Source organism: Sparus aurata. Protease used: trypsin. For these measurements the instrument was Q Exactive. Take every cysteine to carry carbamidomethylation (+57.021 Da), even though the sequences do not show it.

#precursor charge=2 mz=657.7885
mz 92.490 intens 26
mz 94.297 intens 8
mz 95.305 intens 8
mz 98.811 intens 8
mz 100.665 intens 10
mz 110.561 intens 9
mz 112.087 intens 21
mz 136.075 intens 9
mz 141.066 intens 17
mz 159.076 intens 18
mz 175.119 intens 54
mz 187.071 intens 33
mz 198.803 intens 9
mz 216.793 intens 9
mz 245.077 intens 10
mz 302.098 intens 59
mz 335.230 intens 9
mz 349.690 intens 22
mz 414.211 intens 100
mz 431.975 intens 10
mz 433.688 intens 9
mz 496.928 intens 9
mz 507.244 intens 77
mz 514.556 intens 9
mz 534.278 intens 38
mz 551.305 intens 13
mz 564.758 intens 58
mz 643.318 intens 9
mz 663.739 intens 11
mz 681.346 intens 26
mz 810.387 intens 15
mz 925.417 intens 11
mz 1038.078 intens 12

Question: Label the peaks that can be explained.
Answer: 175.119 -> y1 +R; 551.305 -> y4 +GYR; 349.690 -> y5^2 +F; 414.211 -> y6^2 +E; 507.244 -> y8^2 +AD; 564.758 -> y9^2 +D; 187.071 -> b2 +AD; 302.098 -> b3 +D; 534.278 -> y4-17; 681.346 -> y5-17; 810.387 -> y6-17; 925.417 -> y7-17; 159.076 -> a2; 245.077 -> DE internal; 112.087 -> immonium R-17; 136.075 -> immonium Y

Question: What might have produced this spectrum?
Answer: ADDADEFGYRR (very strong, 99%)

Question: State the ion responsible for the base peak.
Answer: The peak at m/z 414.211 is assigned to y6^2, which represents the last 6 residues (EFGYRR), charge 2+.

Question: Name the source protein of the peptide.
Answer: Staphylococcal nuclease domain-containing protein (SND1, A0A671Z3A8), residues 901 to 911.

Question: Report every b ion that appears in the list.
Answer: b2 and b3.

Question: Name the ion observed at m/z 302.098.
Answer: Assignment for m/z 302.098: b3, i.e. the first 3 residues (ADD), charge 1+.